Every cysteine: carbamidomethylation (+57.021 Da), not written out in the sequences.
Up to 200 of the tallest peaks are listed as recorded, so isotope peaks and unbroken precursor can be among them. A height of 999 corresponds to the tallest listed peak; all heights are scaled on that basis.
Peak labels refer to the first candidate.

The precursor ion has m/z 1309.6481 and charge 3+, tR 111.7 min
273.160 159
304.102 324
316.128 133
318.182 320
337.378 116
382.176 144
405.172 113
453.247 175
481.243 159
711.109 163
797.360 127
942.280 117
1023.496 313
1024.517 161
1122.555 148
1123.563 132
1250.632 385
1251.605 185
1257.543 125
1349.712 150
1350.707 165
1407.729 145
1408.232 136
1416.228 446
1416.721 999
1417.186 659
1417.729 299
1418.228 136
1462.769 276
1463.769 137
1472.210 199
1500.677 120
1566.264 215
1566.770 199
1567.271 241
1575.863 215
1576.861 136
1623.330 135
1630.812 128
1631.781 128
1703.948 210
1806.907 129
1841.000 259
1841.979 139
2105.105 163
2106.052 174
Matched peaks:
1023.496: y8
1122.555: y9
1250.632: y10
1349.712: y11
1462.769: y12
1575.863: y13
1703.948: y14
1841.000: y15
2105.105: y17
1416.228: y24++
1566.264: y27++
1630.812: y28++
318.182: b3
481.243: b4
1407.729: y24-NH3++
1472.210: y25-NH3++
453.247: a4
316.128: internal-WE
382.176: internal-AFY
1123.563: y9 13C
1350.707: y11 13C
1408.232: y24-NH3++ 13C
1416.721: y24++ 13C
1463.769: y12 13C
1566.770: y27++ 13C
1567.271: y27++ 13C2
1576.861: y13 13C
Possible identities:
- VAFYWEGNEPGETTQITYHQLLVQVCQFSNVLR (prob. 0.90)
PTMs: only the fixed ones
Molecular formula: C178H264N46O53S
Calculated mass: 3925.9098 Da
Bond coverage: 14 of 32
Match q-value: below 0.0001
Source protein: Acetyl-coenzyme A synthetase, cytoplasmic (ACSS2, Q9NR19)
Taxon: Homo sapiens
Order not shown by the fragments: V1-F3, G7-E9, P10-I16, T17-Y18, C26-R33

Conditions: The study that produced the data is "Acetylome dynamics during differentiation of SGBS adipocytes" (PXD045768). The sample material stems from Homo sapiens. The proteins underwent trypsin digestion. Acquisition instrument: Q Exactive HF.